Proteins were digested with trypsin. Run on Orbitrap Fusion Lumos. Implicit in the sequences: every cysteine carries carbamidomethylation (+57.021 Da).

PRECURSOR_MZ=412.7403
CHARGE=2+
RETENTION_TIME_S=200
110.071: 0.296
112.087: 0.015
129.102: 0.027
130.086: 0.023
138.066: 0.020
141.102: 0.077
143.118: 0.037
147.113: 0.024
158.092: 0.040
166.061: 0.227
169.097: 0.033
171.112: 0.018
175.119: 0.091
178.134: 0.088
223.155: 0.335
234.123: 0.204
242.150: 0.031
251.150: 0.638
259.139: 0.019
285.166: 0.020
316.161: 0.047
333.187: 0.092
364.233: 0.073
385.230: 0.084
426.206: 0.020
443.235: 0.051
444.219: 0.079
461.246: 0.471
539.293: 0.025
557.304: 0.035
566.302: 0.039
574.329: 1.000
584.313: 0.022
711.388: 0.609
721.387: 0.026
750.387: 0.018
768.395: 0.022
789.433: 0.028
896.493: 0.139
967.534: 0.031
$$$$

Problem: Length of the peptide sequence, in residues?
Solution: It contains 7 residues.

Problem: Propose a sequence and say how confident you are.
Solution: LHIQGTR
Estimated probability: 99%
Competing matches: nothing close

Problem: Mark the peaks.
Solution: [(110.071, "imm(H)"), (112.087, "imm(R-NH3)"), (158.092, "y1-NH3"), (175.119, "y1"), (223.155, "a2"), (242.150, "IQ internal"), (251.150, "b2"), (259.139, "y2-NH3"), (316.161, "y3-NH3"), (333.187, "y3"), (364.233, "b3"), (443.235, "y4-H2O"), (444.219, "y4-NH3"), (461.246, "y4"), (557.304, "y5-NH3"), (574.329, "y5"), (711.388, "y6")]

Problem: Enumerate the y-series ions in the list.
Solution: y1, y3, y4, y5 and y6.

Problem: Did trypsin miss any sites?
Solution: Missed sites: 0.